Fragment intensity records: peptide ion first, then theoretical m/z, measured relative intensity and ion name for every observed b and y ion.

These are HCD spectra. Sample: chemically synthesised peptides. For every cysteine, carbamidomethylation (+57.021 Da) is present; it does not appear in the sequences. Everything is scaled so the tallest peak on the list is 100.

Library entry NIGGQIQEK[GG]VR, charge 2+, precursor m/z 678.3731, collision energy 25
175.119 15 y1
228.134 39 b2
274.187 7 y2
285.156 7 b3
342.177 2 b4
470.236 9 b5
507.788 3 y7++
516.325 11 y3
536.299 5 y8++
564.810 86 y9++
583.320 12 b6
621.352 32 y10++
645.368 15 y4
711.378 4 b7
773.426 45 y5
840.421 2 b8
886.510 29 y6
1014.569 9 y7
1071.591 17 y8
1082.559 4 b9
1128.612 100 y9
1181.627 9 b10

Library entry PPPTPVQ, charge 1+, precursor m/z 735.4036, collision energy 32
147.076 12 y1
195.113 11 b2
246.145 3 y2
343.198 39 y3
393.213 21 b4
444.245 5 y4
541.298 15 y5
589.334 6 b6
638.351 100 y6

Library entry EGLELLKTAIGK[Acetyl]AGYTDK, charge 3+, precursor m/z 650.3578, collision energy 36
147.113 26 y1
187.071 27 b2
262.140 31 y2
300.155 16 b3
363.187 39 y3
429.198 5 b4
526.251 17 y4
542.282 8 b5
583.272 65 y5
647.854 15 y12++
654.309 97 y6
824.415 19 y7
881.436 100 y8
884.509 4 b8
994.520 27 y9
1065.557 19 y10
1068.630 3 b10
1166.605 32 y11
1294.700 4 y12

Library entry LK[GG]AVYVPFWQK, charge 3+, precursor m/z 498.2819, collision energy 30
147.113 5 y1
275.171 8 y2
353.190 59 y5++
356.229 4 b2
402.724 1 y6++
427.266 3 b3
461.251 25 y3
526.335 18 b4
608.319 22 y4
689.398 77 b5
705.372 100 y5
788.466 14 b6
804.440 2 y6

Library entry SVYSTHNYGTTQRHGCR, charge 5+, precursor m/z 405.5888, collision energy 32
175.119 12 y1
187.108 18 b2
265.119 4 y4++
335.150 4 y2
343.169 3 y5++
392.171 9 y3
407.198 10 y6++
457.722 22 y7++
496.229 55 y12+++
499.236 3 b13+++
508.246 16 y8++
529.230 13 y4
529.911 9 y13+++
536.757 51 y9++
538.251 3 b5
558.922 23 y14+++
618.289 42 y10++
675.310 100 b6
743.839 19 y12++

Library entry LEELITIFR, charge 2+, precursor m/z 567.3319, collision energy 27
175.119 7 y1
243.134 100 b2
322.187 17 y2
325.205 3 y5++
372.177 60 b3
435.271 19 y3
446.269 2 y7++
485.261 31 b4
510.790 1 y8++
536.319 98 y4
598.345 5 b5
649.403 83 y5
699.392 2 b6
762.487 45 y6
891.530 100 y7
1020.572 15 y8

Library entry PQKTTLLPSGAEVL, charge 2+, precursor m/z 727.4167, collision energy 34
132.102 21 y1
226.119 46 b2
231.170 32 y2
354.214 34 b3
391.742 3 b7++
455.261 20 b4
483.785 2 b9++
512.295 10 b10++
547.814 16 b11++
556.309 14 b5
612.335 16 b12++
669.393 32 b6
672.356 44 y7
782.477 100 b7
785.440 5 y8
966.562 4 b9
1023.583 5 b10
1094.620 15 b11
1223.663 22 b12

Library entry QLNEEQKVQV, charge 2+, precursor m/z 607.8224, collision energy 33
118.086 34 y1
242.150 77 b2
246.145 100 y2
345.213 21 y3
356.193 17 b3
473.308 85 y4
549.283 34 b9++
601.367 55 y5
730.409 51 y6
859.452 28 y7
870.432 15 b7
969.500 36 b8
973.495 77 y8
1086.579 13 y9
1097.559 9 b9

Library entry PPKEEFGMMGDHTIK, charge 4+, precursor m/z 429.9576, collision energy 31
147.113 53 y1
195.113 5 b2
249.655 14 y4++
260.197 20 y2
291.150 3 b5++
323.208 6 b3
335.680 16 y6++
361.245 24 y3
364.684 5 b6++
379.512 3 y10+++
401.200 39 y7++
458.715 10 b8++
466.720 14 y8++
495.231 19 y9++
498.303 26 y4
540.590 14 y14+++
568.765 10 y10++
581.293 18 b5
610.260 10 b11++
670.352 100 y6
761.855 6 y13++
785.383 19 b7
801.392 81 y7
916.423 10 b8
932.433 6 y8
989.454 10 y9

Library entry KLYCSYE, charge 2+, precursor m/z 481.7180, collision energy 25
148.060 100 y1
242.186 9 b2
311.124 28 y2
398.156 4 y3
405.250 19 b3
558.186 11 y4
565.280 20 b4
652.312 80 b5
721.250 3 y5
815.376 67 b6

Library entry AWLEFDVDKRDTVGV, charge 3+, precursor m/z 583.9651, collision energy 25
258.124 32 b2
371.208 2 b3
387.727 1 y7++
494.775 2 y9++
625.822 9 y11++
690.344 26 y12++
746.886 100 y13++
774.447 1 y7
839.925 4 y14++

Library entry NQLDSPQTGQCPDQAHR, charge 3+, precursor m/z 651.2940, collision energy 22
175.119 2 y1
243.109 46 b2
356.193 15 b3
362.180 2 y6++
442.196 3 y7++
471.220 5 b4
511.274 1 y4
534.736 3 y9++
558.252 4 b5
585.259 4 y10++
649.289 1 y11++
697.815 27 y12++
723.353 7 y6
741.331 24 y13++
798.845 63 y14++
855.387 100 y15++
883.384 3 y7
1068.464 1 y9
1069.491 1 b10

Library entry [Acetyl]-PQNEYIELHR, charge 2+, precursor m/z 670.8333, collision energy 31
175.119 65 y1
268.129 76 b2
312.178 42 y2
382.172 45 b3
415.730 3 y6++
425.262 44 y3
511.215 78 b4
537.272 11 y8++
554.305 68 y4
667.389 80 y5
674.278 15 b5
787.362 4 b6
830.452 100 y6
959.495 45 y7
1073.537 82 y8
1166.548 9 b9
1201.596 29 y9